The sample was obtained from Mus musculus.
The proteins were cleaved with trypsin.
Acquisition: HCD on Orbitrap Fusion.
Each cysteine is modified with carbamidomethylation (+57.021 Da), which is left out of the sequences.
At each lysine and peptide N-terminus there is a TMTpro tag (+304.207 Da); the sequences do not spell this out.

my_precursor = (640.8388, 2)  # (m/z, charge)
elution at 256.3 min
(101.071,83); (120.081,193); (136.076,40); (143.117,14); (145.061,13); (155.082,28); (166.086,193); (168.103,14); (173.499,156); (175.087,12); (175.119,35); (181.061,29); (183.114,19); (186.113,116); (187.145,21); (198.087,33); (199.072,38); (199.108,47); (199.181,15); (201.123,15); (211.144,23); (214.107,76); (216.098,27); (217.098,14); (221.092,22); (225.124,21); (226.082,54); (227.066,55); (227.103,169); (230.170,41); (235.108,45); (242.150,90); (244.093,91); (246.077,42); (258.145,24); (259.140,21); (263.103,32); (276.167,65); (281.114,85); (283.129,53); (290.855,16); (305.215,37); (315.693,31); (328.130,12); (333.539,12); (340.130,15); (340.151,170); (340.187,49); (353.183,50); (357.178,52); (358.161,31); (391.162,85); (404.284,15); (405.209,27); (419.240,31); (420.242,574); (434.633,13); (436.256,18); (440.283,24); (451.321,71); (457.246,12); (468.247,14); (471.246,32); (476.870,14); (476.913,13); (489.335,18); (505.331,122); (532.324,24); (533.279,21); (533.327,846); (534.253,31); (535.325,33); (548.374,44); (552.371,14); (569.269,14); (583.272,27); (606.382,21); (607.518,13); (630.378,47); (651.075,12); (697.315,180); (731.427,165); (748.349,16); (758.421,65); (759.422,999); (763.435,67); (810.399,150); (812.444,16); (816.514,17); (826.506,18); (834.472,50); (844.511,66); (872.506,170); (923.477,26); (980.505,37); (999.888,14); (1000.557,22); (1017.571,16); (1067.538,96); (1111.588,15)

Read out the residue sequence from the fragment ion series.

A precursor at m/z 640.8388 with charge 2+ means a neutral mass of 1279.663 Da.

Start at 19.018 (water plus a proton) and follow the y series from the C-terminus:
y1 166.086: +147.068 = F
y2 281.114: +115.028 = D
y(n) 748.349: +467.235 = unidentified residues
Delta (MH+ - last y): 532.32 = perhaps D + L/I, or E + V, after taking off the terminal +304.21 (order unknown)

Here is the b series, read from the N-terminus and starting from a proton (1.007):
b1 420.242: +419.235 = D with the terminal +304.21
b2 533.327: +113.085 = L/I
b3 630.378: +97.051 = P
b4 759.422: +129.044 = E
b5 872.506: +113.084 = L/I
b6 1000.557: +128.051 = Q
Subtract the last b ion from the whole peptide (MH+, less water): 262.10 = perhaps D + F (order unknown)

The peptide in the match is DIPELQDF, at 1279.662 Da by calculation. Note that the steps do not separate L from I.

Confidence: 99%
Annotation:
| m/z | ion |
|---|---|
| 101.071 | imm(Q) |
| 120.081 | imm(F) |
| 166.086 | y1 |
| 199.108 | internal PE-CO |
| 211.144 | internal IP |
| 216.098 | internal QD-CO |
| 227.103 | internal PE |
| 242.150 | internal LQ |
| 244.093 | internal QD |
| 263.103 | y2-H2O |
| 281.114 | y2 |
| 305.215 | whole tag |
| 340.187 | internal IPE |
| 357.178 | internal LQD |
| 391.162 | y3-H2O |
| 420.242 | b1 |
| 468.247 | internal PELQ |
| 505.331 | a2 |
| 533.327 | b2 |
| 583.272 | internal PELQD |
| 630.378 | b3 |
| 731.427 | a4 |
| 748.349 | y6 |
| 759.422 | b4 |
| 844.511 | a5 |
| 872.506 | b5 |
| 1000.557 | b6 |